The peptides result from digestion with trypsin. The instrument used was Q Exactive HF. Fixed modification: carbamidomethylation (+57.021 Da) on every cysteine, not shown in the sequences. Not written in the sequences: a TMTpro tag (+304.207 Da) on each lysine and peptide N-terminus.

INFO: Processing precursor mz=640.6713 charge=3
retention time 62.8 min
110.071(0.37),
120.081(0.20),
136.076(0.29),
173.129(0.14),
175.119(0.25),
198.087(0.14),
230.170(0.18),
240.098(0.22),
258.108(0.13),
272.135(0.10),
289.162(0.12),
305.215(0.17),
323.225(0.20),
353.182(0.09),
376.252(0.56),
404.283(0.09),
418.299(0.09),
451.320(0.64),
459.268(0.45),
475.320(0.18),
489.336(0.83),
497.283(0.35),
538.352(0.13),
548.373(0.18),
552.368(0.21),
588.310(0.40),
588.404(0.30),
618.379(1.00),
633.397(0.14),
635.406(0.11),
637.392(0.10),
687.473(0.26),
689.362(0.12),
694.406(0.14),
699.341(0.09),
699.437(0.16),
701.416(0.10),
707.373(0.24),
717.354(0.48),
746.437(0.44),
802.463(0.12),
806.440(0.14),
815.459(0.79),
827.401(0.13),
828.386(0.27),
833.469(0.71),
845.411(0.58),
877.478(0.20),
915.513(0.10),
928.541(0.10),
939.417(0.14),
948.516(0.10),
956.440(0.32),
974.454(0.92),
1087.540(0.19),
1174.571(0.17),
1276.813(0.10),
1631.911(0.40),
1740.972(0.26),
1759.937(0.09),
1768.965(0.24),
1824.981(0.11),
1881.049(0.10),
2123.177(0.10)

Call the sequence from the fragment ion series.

The precursor at m/z 640.6713 with charge 3+ has a neutral mass of 1918.992 Da.

y fragments, read from the C-terminus, starting with one water and one proton (19.018):
y1 175.119: +156.101 = R
y2 289.162: +114.043 = N
y4 459.268: +170.106 = possibly A + V, or G + L/I (order not shown)
y5 588.310: +129.042 = E
y6 717.354: +129.044 = E
y7 845.411: +128.057 = Q
y8 974.454: +129.043 = E
y9 1087.540: +113.086 = L/I
y10 1174.571: +87.031 = S
Last y -> MH+ (whole peptide): 745.43 = a stretch that the mass alone does not identify

b series, N-terminal end first, starting from the mass of a proton (1.007):
b1 376.252: +375.245 = A with the terminal +304.21
b2 489.336: +113.084 = L/I
b3 618.379: +129.043 = E
b4 746.437: +128.058 = Q
b5 833.469: +87.032 = S

That gives ALEQSLEQEE[170.106 Da]NR; these steps do not settle the rest. I and L are not distinguished.

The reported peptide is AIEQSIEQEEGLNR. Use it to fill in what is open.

Gap 170.106 -> GL (170.106)
The whole peptide comes to 1918.992 Da, against 1918.992 measured.

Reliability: very strong, 99%
Fragment assignments: 175.12 (y1 +R); 289.16 (y2 +N); 459.27 (y4 +GL); 588.31 (y5 +E); 717.35 (y6 +E); 845.41 (y7 +Q); 974.45 (y8 +E); 1087.54 (y9 +I); 1174.57 (y10 +S); 376.25 (b1 +A); 489.34 (b2 +I); 618.38 (b3 +E); 746.44 (b4 +Q); 833.47 (b5 +S); 272.14 (y2-NH3); 699.34 (y6-H2O); 827.40 (y7-H2O); 828.39 (y7-NH3); 956.44 (y8-H2O); 815.46 (b5-H2O); 928.54 (b6-H2O); 240.10 (internal-EQ-H2O); 258.11 (internal-EQ); 305.22 (tag ion)